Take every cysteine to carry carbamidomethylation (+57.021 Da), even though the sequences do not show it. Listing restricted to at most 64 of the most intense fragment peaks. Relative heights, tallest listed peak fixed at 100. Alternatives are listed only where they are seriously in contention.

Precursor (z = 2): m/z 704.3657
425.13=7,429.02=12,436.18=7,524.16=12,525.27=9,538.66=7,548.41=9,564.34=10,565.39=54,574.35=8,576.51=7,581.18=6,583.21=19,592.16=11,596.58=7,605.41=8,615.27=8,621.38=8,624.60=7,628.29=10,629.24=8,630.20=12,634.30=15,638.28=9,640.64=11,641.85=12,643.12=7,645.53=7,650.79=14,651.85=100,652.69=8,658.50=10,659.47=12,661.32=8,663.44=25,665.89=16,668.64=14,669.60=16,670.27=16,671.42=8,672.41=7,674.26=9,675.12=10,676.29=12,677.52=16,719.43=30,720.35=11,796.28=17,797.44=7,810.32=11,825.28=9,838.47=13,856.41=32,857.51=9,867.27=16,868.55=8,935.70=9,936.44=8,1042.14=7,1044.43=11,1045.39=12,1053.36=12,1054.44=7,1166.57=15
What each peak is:
- 583.21: y5
- 719.43: y6
- 856.41: y7
- 565.39: y9++
- 825.28: b6
- 1053.36: b8
- 1166.57: b9
- 436.18: y4-H2O
- 936.44: b7-H2O
- 524.16: a4
- 720.35: y6 13C
- 857.51: y7 13C
- 1054.44: b8 13C
Possible sequences:
1) YDSWHK[+8.0142]EVLSK[+8.0142] - 99%
PTMs: a heavy SILAC label on K6 and a heavy SILAC label on K11; Chemical formula: C52[13C]12H94N12[15N]4O19; Precursor error: +0.2 ppm; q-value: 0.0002; Protein's organism: Homo sapiens; Observed mass: 1406.717 Da

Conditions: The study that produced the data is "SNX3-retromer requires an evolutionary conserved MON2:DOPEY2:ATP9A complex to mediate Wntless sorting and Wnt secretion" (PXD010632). The sample analysed here came from Homo sapiens. Sample details: strain: RPE-1; material: cell lysate; extract: GFP nanotrap immunoprecipitation; silac channels: GFP (light), GFP-SNX3 (medium), GFP-SNX12 (heavy). enzyme=trypsin. The spectra come from LTQ Orbitrap Velos, and fragmentation was by CID. Fragment tolerance: 0.5 m/z.